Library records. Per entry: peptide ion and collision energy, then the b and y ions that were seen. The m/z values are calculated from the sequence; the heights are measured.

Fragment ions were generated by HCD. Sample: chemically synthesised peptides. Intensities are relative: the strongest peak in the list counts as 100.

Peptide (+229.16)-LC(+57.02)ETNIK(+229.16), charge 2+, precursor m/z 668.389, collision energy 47
343.254|88 (b(1))
376.276|100 (y(1))
489.360|28 (y(2))
503.285|49 (b(2))
603.403|13 (y(3))
632.328|49 (b(3))
704.450|10 (y(4))
733.375|23 (b(4))
847.418|40 (b(5))

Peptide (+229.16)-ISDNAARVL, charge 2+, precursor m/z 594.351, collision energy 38
132.102|5 (y(1))
231.170|20 (y(2))
343.254|38 (b(1))
387.271|6 (y(3))
430.286|10 (b(2))
458.309|5 (y(4))
479.269|100 (b(7)^2+)
528.804|14 (b(8)^2+)
529.346|5 (y(5))
545.313|80 (b(3))
643.389|81 (y(6))
659.356|35 (b(4))
730.393|34 (b(5))
758.416|6 (y(7))
801.430|19 (b(6))
845.448|39 (y(8))

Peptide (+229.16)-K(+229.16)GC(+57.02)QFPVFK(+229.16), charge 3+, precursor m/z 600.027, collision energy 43
294.218|6 (b(1)^2+)
322.728|6 (b(2)^2+)
360.236|3 (y(4)^2+)
376.276|54 (y(1))
402.744|44 (b(3)^2+)
466.773|100 (b(4)^2+)
523.344|92 (y(2))
540.307|54 (b(5)^2+)
587.428|9 (b(1))
588.834|7 (b(6)^2+)
622.413|28 (y(3))
638.368|9 (b(7)^2+)
644.450|4 (b(2))
711.902|1 (b(8)^2+)
719.465|71 (y(4))
804.480|7 (b(3))
866.534|8 (y(5))
932.539|16 (b(4))
1079.607|6 (b(5))
1211.644|2 (y(8))
1275.728|1 (b(7))

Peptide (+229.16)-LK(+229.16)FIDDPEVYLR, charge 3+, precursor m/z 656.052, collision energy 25
175.119|6 (y(1))
343.254|1 (b(1))
350.760|3 (b(2)^2+)
424.294|4 (b(3)^2+)
480.836|8 (b(4)^2+)
538.349|24 (b(5)^2+)
550.335|5 (y(4))
595.863|100 (b(6)^2+)
708.911|6 (b(8)^2+)
758.445|3 (b(9)^2+)
776.430|27 (y(6))
812.451|1 (y(11)^2+)
839.976|3 (b(10)^2+)
891.457|4 (y(7))
896.518|2 (b(11)^2+)
1006.484|2 (y(8))

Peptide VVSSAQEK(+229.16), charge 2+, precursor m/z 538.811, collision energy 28
199.144|72 (b(2))
286.176|23 (b(3))
352.711|19 (y(4)^2+)
376.276|61 (y(1))
396.227|9 (y(5)^2+)
439.743|52 (y(6)^2+)
444.245|11 (b(5))
489.277|10 (y(7)^2+)
505.318|68 (y(2))
572.304|6 (b(6))
633.377|82 (y(3))
701.346|6 (b(7))
704.414|35 (y(4))
791.446|34 (y(5))
878.478|100 (y(6))

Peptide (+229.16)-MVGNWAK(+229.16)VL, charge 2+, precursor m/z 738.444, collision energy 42
132.102|2 (y(1))
231.170|18 (y(2))
361.211|100 (b(1))
460.279|34 (b(2))
517.301|24 (b(3))
588.428|25 (y(3))
623.363|29 (b(7)^2+)
631.344|47 (b(4))
659.465|19 (y(4))
672.897|6 (b(8)^2+)
817.423|30 (b(5))
845.545|9 (y(5))
888.460|22 (b(6))
959.588|3 (y(6))
1016.609|16 (y(7))
1115.677|8 (y(8))

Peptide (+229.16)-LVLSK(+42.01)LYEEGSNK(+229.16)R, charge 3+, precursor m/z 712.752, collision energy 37
175.119|41 (y(1))
266.692|4 (y(2)^2+)
323.714|4 (y(3)^2+)
343.254|100 (b(1))
367.230|5 (y(4)^2+)
395.740|89 (y(5)^2+)
442.323|78 (b(2))
460.262|86 (y(6)^2+)
463.318|6 (b(6)^2+)
524.783|13 (y(7)^2+)
532.377|5 (y(2))
555.407|70 (b(3))
606.315|22 (y(8)^2+)
642.439|34 (b(4))
662.857|18 (y(9)^2+)
733.452|7 (y(4))
747.909|21 (y(10)^2+)
790.473|37 (y(5))
791.425|40 (y(11)^2+)
812.544|73 (b(5))
847.967|64 (y(12)^2+)
897.502|80 (y(13)^2+)
919.516|33 (y(6))
925.628|63 (b(6))
981.569|32 (b(13)^2+)
1048.558|27 (y(7))
1088.692|16 (b(7))
1211.622|41 (y(8))
1217.734|12 (b(8))
1324.706|18 (y(9))
1346.777|9 (b(9))
1581.843|6 (y(11))

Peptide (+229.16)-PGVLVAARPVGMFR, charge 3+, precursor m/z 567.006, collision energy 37
175.119|100 (y(1))
483.313|33 (b(3))
497.324|33 (b(8)^2+)
596.397|50 (b(4))
623.895|17 (b(11)^2+)
689.416|33 (b(12)^2+)
695.465|33 (b(5))
706.370|67 (y(6))
762.950|33 (b(13)^2+)

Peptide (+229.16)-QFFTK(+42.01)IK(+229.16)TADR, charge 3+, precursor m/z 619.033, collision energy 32
120.081|3 (imm(F))
175.119|83 (y(1))
358.229|19 (b(1))
410.248|4 (y(5)^2+)
462.231|6 (y(4))
466.790|4 (y(6)^2+)
505.297|9 (b(2))
602.367|6 (y(8)^2+)
652.366|6 (b(3))
675.901|7 (y(9)^2+)
697.434|25 (b(7)^2+)
747.958|7 (b(8)^2+)
749.435|28 (y(10)^2+)
783.476|6 (b(9)^2+)
819.489|4 (y(5))
840.990|100 (b(10)^2+)
923.519|8 (b(5))
1036.603|3 (b(6))

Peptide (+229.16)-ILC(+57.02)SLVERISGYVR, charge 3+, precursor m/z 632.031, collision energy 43
175.119|100 (y(1))
274.187|6 (y(2))
343.254|42 (b(1))
425.748|19 (y(7)^2+)
456.338|30 (b(2))
494.272|13 (y(4))
539.804|3 (y(9)^2+)
581.304|41 (y(5))
600.852|12 (b(8)^2+)
616.369|26 (b(3))
639.862|6 (y(11)^2+)
694.388|33 (y(6))
700.910|4 (b(10)^2+)
703.401|54 (b(4))
719.877|14 (y(12)^2+)
729.421|36 (b(11)^2+)
776.419|23 (y(13)^2+)
810.953|29 (b(12)^2+)
816.485|29 (b(5))
860.487|10 (b(13)^2+)
915.553|13 (b(6))
1044.596|6 (b(7))

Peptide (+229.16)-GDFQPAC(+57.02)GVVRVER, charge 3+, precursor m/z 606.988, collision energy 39
175.119|88 (y(1))
280.169|3 (y(4)^2+)
287.192|7 (b(1))
304.162|6 (y(2))
329.703|4 (y(5)^2+)
379.238|2 (y(6)^2+)
402.219|100 (b(2))
403.230|23 (y(3))
407.748|10 (y(7)^2+)
487.764|5 (y(8)^2+)
549.287|53 (b(3))
559.331|2 (y(4))
571.809|31 (y(10)^2+)
635.838|4 (y(11)^2+)
658.399|5 (y(5))
677.346|73 (b(4))
708.866|5 (b(11)^2+)
709.372|29 (y(12)^2+)
758.401|2 (b(12)^2+)
766.886|3 (y(13)^2+)
774.398|2 (b(5))
822.922|12 (b(13)^2+)
845.435|5 (b(6))
974.520|3 (y(8))
1045.557|1 (y(9))
1062.488|2 (b(8))
1142.610|5 (y(10))